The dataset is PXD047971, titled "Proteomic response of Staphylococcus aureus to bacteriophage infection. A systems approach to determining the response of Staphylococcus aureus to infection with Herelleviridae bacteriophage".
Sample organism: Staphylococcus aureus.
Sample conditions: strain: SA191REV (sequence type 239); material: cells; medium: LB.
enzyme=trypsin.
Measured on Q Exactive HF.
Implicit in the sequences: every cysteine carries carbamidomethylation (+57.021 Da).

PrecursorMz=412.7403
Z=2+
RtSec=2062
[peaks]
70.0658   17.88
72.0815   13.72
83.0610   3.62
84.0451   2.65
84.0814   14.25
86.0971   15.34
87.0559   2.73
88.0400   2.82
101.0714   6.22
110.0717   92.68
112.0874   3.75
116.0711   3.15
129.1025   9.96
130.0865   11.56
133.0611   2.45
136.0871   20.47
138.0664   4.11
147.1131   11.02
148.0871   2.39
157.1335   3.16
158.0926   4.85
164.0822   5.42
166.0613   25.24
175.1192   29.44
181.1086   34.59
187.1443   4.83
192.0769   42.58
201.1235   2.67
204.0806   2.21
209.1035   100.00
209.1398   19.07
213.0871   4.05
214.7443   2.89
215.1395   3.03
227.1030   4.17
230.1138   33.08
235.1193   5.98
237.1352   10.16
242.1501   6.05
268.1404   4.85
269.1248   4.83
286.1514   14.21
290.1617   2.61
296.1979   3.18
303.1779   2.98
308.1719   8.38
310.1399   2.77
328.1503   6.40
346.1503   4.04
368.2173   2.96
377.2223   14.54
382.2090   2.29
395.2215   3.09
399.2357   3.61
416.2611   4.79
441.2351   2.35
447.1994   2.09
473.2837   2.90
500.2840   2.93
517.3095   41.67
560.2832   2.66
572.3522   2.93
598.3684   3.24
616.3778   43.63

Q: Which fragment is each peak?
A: imm(V) (72.0815), imm(Q-NH3) (84.0451), imm(L/I) (86.0971), imm(Q) (101.0714), imm(H) (110.0717), imm(R-NH3) (112.0874), y1-NH3 (158.0926), y1 (175.1192), a2 (181.1086), int. TL-CO (187.1443), int. VT (201.1235), b2 (209.1035), int. HV-CO (209.1398), int. TL (215.1395), int. HV (237.1352), int. LQ (242.1501), y2-NH3 (286.1514), b3-H2O (290.1617), y2 (303.1779), b3 (308.1719), y6-H2O^2 (368.2173), y6^2 (377.2223), y3-NH3 (399.2357), y3 (416.2611), y4-NH3 (500.2840), y4 (517.3095), y5-H2O (598.3684), y5 (616.3778)

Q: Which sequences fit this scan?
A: AHVTLQR, 99%

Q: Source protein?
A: Protein translocase subunit SecA 1 (secA1, Q99VM2), residues 302 to 308.